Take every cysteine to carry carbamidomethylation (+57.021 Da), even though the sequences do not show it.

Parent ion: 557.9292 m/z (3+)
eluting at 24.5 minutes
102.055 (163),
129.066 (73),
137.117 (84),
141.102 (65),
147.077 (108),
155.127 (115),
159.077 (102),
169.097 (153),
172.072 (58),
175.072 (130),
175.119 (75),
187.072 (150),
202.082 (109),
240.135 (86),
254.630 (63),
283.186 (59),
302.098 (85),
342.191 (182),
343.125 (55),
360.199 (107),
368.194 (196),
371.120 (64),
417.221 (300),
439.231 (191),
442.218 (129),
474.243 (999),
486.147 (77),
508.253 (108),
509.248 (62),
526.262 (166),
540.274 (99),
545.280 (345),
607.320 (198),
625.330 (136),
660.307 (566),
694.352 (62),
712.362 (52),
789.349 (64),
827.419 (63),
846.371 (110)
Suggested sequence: PAAQASVSNGEDAGGGAGR
Confidence: 0.99
Modifications: none; Calculated mass: 1670.7608 Da; Precursor error: +2.9 ppm; Matched intensity: 82%; Bond coverage: 15 of 18; Species: Homo sapiens; Observed mass: 1670.766 Da; Order not shown by the fragments: P1-A2, G16-G18
Assigned peaks: imm(E) at 102.055, int(AG) at 129.066, a2 at 141.102, int(AS) at 159.077, b2 at 169.097, int(NG) at 172.072, y1 at 175.119, int(GE) at 187.072, int(SN) at 202.082, b3 at 240.135, int(GED) at 302.098, y4-H2O at 342.191, y4 at 360.199, b4 at 368.194, y5 at 417.221, b5 at 439.231, y6 at 474.243, b6-H2O at 508.253, b6 at 526.262, y7 at 545.280, b7-H2O at 607.320, b7 at 625.330, y8 at 660.307, b8-H2O at 694.352, b8 at 712.362, y9 at 789.349, y10 at 846.371

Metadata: Sample source (organism): Homo sapiens. Experimental condition: material: cells; strain: 143B.TK- and its rho0 derivative (mixed); method: SILAC labelling, Q Exactive; silac mix: rho0 cells versus parental 143B.TK- cells. Fragment ions were generated by HCD.